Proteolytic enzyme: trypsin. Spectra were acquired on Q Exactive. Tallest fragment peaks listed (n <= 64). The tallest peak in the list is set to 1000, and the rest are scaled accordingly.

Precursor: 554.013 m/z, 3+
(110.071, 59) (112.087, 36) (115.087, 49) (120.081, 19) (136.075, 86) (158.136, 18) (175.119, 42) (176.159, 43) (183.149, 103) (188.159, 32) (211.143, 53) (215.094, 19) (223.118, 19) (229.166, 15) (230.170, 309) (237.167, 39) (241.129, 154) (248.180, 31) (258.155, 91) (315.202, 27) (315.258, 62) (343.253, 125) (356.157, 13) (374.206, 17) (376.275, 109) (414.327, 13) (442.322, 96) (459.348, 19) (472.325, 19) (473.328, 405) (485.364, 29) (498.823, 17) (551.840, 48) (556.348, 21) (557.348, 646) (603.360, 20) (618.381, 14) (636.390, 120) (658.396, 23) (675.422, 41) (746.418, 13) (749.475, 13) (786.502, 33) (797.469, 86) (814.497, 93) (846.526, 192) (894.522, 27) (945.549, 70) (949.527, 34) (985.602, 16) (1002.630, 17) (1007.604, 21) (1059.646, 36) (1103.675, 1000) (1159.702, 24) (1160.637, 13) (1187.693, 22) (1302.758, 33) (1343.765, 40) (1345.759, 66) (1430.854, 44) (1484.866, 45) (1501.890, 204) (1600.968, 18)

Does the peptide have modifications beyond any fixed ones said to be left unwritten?
Yes, namely a TMT 6/10/11-plex tag on the N-terminus and a TMT 6/10/11-plex tag on K10.

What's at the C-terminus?
Lysine [K].

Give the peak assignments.
immonium R-NH3	112.087
immonium Y	136.075
int(PI-CO)	183.149
int(PI)	211.143
intact tag	230.170
y2++	237.167
int(TR)	258.155
a1	315.258
b1	343.253
int(PIY)	374.206
y1	376.275
a2	414.327
b2	442.322
y2	473.328
b3	557.348
y3-H2O	618.381
y3	636.390
b4	658.396
y4	749.475
a5	786.502
b5-NH3	797.469
b5	814.497
y5	846.526
b6-NH3	894.522
y6-NH3	985.602
y6	1002.630
b7-NH3	1007.604
y7	1103.675
a8	1159.702
b8	1187.693

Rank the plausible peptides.
[TMT6plex]-LVDTRPIYPK[TMT6plex]
How sure: very high, 99%
Competing matches: none

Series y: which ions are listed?
y1, y2, y3, y4, y5, y6 and y7.

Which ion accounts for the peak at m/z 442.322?
m/z 442.322: b2, the first 2 residues (LV), charge 1+.

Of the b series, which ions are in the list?
b1, b2, b3, b4, b5 and b8.

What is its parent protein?
Ciliary microtubule inner protein 2A-C-like domain-containing protein (NEMVEDRAFT_v1g219959, A7SZG1), residues 252 to 261.